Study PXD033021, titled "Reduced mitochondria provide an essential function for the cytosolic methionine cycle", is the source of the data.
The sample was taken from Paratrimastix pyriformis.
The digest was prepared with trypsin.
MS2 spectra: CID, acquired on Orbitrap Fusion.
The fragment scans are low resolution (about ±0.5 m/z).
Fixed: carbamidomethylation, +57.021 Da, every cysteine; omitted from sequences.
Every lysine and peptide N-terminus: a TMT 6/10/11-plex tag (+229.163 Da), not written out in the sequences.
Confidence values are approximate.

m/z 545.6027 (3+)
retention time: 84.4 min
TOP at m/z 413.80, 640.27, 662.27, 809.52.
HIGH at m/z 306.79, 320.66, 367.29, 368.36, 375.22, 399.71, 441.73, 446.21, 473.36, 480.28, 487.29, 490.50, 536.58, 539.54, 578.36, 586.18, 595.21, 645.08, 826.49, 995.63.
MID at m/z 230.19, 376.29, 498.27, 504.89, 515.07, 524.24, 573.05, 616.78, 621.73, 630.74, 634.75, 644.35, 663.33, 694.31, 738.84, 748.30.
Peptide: HICWFDTAAER
Confidence: confident, 99%
Other possibilities: none close
Monoisotopic mass: 1633.7874 Da; Share of listed intensity explained: 64%; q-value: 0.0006; From protein: Uncharacterized protein (PAPYR_205, A0ABQ8V1M0); Protein positions: 8-18; Species: Paratrimastix pyriformis; Observed mass: 1633.786 Da; Residues whose order the peaks leave open: D6-T7, A9-R11
Ions assigned: 375.22 (y3 +AER) | 446.21 (y4 +A) | 662.27 (y6 +DT) | 809.52 (y7 +F) | 995.63 (y8 +W) | 498.27 (y8 2+) | 578.36 (y9 2+ +C) | 634.75 (y10 2+ +I) | 367.29 (b1 +H) | 480.28 (b2 +I) | 640.27 (b3 +C) | 320.66 (b3 2+) | 826.49 (b4 +W) | 413.80 (b4 2+) | 487.29 (b5 2+ +F) | 595.21 (b7 2+ +DT) | 630.74 (b8 2+ +A) | 539.54 (precursor-H2O 3+) | 663.33 (y6 isotope)